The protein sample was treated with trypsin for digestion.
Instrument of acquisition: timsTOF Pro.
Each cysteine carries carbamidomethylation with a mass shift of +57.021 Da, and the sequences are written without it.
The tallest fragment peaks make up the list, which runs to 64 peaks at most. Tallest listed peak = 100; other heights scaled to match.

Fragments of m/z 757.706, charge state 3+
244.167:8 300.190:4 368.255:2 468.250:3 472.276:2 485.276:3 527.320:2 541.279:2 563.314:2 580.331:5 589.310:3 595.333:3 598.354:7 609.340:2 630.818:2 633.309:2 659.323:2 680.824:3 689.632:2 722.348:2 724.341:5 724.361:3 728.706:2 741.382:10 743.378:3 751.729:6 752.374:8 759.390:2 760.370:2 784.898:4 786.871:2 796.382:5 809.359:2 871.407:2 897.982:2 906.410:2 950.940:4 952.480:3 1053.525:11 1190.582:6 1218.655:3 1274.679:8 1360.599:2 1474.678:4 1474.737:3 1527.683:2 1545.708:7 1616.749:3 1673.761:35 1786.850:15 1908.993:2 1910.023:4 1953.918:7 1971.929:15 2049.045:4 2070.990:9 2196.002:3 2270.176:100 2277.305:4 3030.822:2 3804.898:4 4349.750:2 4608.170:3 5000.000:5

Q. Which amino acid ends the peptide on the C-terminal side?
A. K = lysine.

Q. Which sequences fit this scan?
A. SLVANLGAANCFTIDHLDDPK
Confidence in the match: firm, 99%
Close rivals: n/a

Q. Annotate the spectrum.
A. y2 244.167, y6 724.361, y8 952.480, y9 1053.525, y11 1360.599, y11(2+) 680.824, y12 1474.678, y13 1545.708, y14 1616.749, y15 1673.761, y16 1786.850, y17(2+) 950.940, y18 1971.929, y19 2070.990, b3 300.190, b5 485.276, b6 598.354, y13-H2O 1527.683, y18-H2O 1953.918, b5-NH3 468.250

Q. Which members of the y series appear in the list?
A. y2, y6, y8, y9, y11, y12, y13, y14, y15, y16, y17, y18 and y19.